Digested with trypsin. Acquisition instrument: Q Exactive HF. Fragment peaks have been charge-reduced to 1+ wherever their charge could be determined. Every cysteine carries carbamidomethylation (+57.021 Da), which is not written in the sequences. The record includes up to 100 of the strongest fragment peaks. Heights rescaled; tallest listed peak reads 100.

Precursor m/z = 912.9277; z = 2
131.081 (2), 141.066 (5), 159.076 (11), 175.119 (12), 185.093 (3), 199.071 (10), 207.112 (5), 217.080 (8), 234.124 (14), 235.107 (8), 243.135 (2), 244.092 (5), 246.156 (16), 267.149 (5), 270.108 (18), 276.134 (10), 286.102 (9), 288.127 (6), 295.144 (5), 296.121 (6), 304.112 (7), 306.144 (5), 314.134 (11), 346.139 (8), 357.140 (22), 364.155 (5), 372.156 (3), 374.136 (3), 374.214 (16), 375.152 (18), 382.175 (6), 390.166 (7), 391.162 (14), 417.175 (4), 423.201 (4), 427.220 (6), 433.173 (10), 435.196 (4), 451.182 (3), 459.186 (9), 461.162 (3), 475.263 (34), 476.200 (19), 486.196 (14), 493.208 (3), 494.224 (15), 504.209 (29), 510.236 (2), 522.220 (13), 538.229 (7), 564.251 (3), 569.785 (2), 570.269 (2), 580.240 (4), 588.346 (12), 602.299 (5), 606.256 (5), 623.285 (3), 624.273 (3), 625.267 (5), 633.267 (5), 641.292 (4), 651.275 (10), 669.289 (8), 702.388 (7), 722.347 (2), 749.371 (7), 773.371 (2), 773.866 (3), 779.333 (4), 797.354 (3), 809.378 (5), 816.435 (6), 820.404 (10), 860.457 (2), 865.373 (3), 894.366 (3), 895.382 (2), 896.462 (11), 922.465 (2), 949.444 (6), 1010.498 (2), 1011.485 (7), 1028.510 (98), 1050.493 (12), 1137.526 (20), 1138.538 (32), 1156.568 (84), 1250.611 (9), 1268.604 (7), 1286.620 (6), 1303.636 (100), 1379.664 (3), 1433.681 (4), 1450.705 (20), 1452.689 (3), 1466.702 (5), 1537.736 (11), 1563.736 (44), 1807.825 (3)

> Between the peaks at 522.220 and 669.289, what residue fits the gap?
Peak-to-peak difference 147.069; matches phenylalanine (F), residue mass 147.068.

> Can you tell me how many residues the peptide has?
16 residues long.

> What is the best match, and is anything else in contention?
1. ASESFFQDPNNLTQAR (0.99)

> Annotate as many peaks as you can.
175.119 → y1 +R
246.156 → y2 +A
374.214 → y3 +Q
475.263 → y4 +T
588.346 → y5 +L
702.388 → y6 +N
816.435 → y7 +N
1028.510 → y9 +DP
1156.568 → y10 +Q
1303.636 → y11 +F
1450.705 → y12 +F
1537.736 → y13 +S
159.076 → b2 +AS
375.152 → b4 +ES
522.220 → b5 +F
669.289 → b6 +F
896.462 → y8-17
1010.498 → y9-18
1011.485 → y9-17
569.785 → y10-18(2+)
1286.620 → y11-17
1433.681 → y12-17
141.066 → b2-18
270.108 → b3-18
357.140 → b4-18
504.209 → b5-18
651.275 → b6-18
779.333 → b7-18
894.366 → b8-18
131.081 → a2
494.224 → a5
641.292 → a6
199.071 → int(SE-18)
207.112 → int(SF-28)
217.080 → int(SE)
235.107 → int(SF)
244.092 → int(QD)
267.149 → int(FF-28)
276.134 → int(FQ)
286.102 → int(SES-18)
295.144 → int(FF)
304.112 → int(SES)
382.175 → int(SFF)
391.162 → int(FQD)
423.201 → int(FFQ)
451.182 → int(SESF)
510.236 → int(SFFQ)
538.229 → int(FFQD)

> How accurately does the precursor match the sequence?
The error is -1.6 ppm relative to the theoretical m/z of 912.9292.

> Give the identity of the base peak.
The ion observed at m/z 1303.636 is y11. It represents the last 11 residues (FQDPNNLTQAR), charge 1+.